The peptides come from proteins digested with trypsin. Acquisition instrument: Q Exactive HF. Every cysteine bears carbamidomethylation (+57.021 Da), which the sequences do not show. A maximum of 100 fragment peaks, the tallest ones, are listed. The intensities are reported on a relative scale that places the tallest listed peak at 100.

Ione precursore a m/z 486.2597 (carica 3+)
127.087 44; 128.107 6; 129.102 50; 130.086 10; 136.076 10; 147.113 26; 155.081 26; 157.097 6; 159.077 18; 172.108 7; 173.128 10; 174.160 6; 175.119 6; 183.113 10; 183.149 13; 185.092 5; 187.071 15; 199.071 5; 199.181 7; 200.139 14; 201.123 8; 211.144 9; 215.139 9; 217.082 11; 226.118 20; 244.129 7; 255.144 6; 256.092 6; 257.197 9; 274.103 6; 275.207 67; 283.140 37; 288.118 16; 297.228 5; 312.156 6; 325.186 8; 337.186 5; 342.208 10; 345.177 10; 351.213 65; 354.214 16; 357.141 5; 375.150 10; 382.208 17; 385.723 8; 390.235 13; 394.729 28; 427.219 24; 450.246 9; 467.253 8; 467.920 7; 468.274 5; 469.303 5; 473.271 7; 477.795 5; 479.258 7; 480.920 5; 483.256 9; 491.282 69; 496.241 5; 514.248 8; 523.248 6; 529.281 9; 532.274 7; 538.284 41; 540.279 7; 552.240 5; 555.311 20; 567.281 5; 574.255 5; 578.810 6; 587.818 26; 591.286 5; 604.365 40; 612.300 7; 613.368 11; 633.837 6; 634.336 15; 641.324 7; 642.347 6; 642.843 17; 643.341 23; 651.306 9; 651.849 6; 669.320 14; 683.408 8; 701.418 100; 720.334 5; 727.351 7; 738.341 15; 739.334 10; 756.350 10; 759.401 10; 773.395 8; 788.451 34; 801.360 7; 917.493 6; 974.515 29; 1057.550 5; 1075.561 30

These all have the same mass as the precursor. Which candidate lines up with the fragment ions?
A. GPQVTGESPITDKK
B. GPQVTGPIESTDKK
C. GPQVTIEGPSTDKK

GPQVTGESPITDKK, labeled A.

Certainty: almost certain, 98%
Identified fragments:
- 701.418: y6
- 491.282: y4
- 275.207: y2
- 351.213: y6^2
- 129.102: y1-18
- 127.087: a2
- 538.284: y10^2
- 604.365: y5
- 283.140: b3
- 788.451: y7
- 1075.561: y10
- 974.515: y9
- 394.729: y7^2
- 147.113: y1
- 155.081: b2
- 587.818: y11^2
- 427.219: internal ESPI
- 643.341: y12-17^2
- 226.118: internal PQ
- 555.311: internal PITDK
- 159.077: internal TG
- 642.843: y12-18^2
- 382.208: b4
- 354.214: a4
- 288.118: internal TGE
- 738.341: b8-18
- 187.071: internal GE
- 669.320: b7
- 183.149: internal PI-28
- 390.235: y3
- 217.082: internal ES
- 375.150: internal TGES
- 130.086: y1-17
- 756.350: b8
- 173.128: internal VT-28
- 183.113: internal VT-18
- 342.208: y6-18^2
- 345.177: internal TDK
- 211.144: internal PI
- 483.256: b5
- 529.281: y10-18^2
- 257.197: y2-18
- 215.139: internal IT
- 450.246: y8-18^2
- 651.306: b7-18
- 385.723: y7-18^2
- 201.123: internal VT
- 467.253: y13^3
- 683.408: y6-18
- 325.186: internal PQV
- 540.279: b6
- 612.300: internal PQVTGE
- 244.129: internal DK
- 473.271: y4-18
- 641.324: a7
- 274.103: internal GES
- 157.097: internal SP-28
- 917.493: y8
- 578.810: y11-18^2
- 523.248: b6-17
- 651.849: y12^2
- 256.092: internal GES-18
- 255.144: a3
- 199.071: internal ES-18
- 185.092: internal SP
- 1057.550: y10-18